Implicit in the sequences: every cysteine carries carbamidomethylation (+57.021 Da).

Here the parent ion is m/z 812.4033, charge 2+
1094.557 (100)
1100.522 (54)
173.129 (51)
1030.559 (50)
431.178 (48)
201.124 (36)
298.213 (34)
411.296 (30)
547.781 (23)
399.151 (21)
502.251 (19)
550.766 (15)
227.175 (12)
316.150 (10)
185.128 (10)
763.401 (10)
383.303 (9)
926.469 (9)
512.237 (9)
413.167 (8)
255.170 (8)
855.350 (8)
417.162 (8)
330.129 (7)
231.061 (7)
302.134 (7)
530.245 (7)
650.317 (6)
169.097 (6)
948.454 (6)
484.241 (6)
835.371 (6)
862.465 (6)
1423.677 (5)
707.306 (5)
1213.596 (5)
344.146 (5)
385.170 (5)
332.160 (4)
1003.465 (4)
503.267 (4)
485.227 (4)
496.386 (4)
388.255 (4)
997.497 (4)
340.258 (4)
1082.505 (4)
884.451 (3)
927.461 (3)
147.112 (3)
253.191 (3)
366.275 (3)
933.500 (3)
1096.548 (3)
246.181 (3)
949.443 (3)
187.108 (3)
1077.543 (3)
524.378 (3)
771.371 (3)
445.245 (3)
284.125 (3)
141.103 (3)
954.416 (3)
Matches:
1. SIDDVPAYLM[+15.9949]DQIK 99%
Modified residues: oxidation on M10; Calculated monoisotopic mass: 1622.7862 Da; Cleavages seen: 10 of 13; Source protein: Inorganic pyrophosphatase (ppa, A0AAW9D400); Species: Burkholderia thailandensis; Precursor neutral mass: 1622.792 Da
Explained peaks: internal PA-CO at 141.10, y1 at 147.11, internal PA at 169.10, a2 at 173.13, b2 at 201.12, internal DD at 231.06, b3 at 316.15, internal DDV at 330.13, internal PAY at 332.16, internal IDD at 344.15, y3 at 388.26, b4-H2O at 413.17, b4 at 431.18, internal PAYL at 445.25, a5 at 502.25, b5-H2O at 512.24, b5 at 530.25, y9(2+) at 547.78, y5 at 650.32, internal PAYLM[+15.9949]D at 707.31, y6 at 763.40, y7-CH4SO at 862.47, y7 at 926.47, y8-CH4SO at 933.50, y8 at 997.50, y9-CH4SO at 1030.56, y9 at 1094.56, y12 at 1423.68

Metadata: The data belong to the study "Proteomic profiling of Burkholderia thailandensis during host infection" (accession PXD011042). The study's record names Homo sapiens and Burkholderia thailandensis. Sample conditions: extract: total lysate (input); fraction: gel band 9. Protein digestion was performed with trypsin. Data acquired on Q Exactive.